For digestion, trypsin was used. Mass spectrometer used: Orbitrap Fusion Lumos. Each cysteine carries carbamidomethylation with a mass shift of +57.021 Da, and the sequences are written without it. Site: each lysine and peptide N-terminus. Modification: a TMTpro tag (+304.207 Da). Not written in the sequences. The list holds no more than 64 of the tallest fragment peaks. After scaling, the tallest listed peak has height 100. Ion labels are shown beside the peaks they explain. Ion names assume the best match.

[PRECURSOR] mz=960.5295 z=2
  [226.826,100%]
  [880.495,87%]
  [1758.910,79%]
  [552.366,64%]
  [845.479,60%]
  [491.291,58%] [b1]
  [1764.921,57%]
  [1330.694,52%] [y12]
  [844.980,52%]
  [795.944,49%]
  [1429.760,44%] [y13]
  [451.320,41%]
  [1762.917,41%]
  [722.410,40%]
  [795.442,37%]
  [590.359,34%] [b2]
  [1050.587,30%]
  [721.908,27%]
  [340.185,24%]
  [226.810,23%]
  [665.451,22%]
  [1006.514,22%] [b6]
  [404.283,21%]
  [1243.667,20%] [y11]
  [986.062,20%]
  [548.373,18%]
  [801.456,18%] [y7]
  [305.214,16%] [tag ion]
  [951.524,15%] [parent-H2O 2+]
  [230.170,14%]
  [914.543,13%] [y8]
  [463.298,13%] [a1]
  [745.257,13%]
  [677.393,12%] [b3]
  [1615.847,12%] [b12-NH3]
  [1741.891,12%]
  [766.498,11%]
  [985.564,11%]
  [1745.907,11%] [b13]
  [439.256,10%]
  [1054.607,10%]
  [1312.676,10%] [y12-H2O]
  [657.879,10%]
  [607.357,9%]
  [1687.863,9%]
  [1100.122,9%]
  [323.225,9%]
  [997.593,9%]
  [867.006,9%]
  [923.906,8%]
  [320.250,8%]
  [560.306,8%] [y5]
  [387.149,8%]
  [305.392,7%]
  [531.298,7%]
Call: WVSAEEILQASNLR (secure)
Molecular formula: C79[13C]7H139N21[15N]2O26
Theoretical neutral mass: 1919.0437 Da
Explained intensity: 25%
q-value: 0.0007
Observed mass: 1919.044 Da